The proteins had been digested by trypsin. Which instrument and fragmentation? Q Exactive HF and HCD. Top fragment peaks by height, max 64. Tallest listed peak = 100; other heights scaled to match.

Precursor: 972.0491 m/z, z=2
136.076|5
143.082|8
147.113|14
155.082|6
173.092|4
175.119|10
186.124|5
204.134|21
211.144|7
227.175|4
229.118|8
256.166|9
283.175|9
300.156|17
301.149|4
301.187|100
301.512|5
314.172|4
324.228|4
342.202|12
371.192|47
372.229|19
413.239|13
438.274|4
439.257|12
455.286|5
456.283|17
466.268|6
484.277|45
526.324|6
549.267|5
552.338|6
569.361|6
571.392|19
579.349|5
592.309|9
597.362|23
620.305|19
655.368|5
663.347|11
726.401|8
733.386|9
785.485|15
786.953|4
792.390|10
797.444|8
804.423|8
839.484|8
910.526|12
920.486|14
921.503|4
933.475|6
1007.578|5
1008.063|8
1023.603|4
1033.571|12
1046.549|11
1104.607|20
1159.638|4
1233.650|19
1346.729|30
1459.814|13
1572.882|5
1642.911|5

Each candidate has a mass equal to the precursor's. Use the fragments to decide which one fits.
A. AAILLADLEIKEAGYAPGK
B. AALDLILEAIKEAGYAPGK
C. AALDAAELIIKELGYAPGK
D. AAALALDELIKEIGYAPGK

Candidate B. The b and y ions that match come to 14 for A, 23 for B, 11 for C and 7 for D.

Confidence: confident
Assignments: 136.08: immonium Y, 143.08: b(2), 147.11: y(1), 155.08: internal PG, 186.12: y(2)-H2O, 204.13: y(2), 227.18: internal LI, 229.12: internal LD, 256.17: b(3), 283.18: y(3)-H2O, 300.16: internal ALD, 301.19: y(3), 314.17: internal LEA, 342.20: internal LDL, 371.19: b(4), 372.23: y(4), 413.24: internal ALDL, 455.29: internal LDLI, 456.28: a(5), 466.27: b(5)-H2O, 484.28: b(5), 579.35: b(6)-H2O, 592.31: y(6), 597.36: b(6), 663.35: y(7), 786.95: y(15)^2, 792.39: y(8), 839.48: b(8), 910.53: b(9), 920.49: y(9), 1023.60: b(10), 1033.57: y(10), 1104.61: y(11), 1233.65: y(12), 1346.73: y(13), 1459.81: y(14), 1642.91: b(16)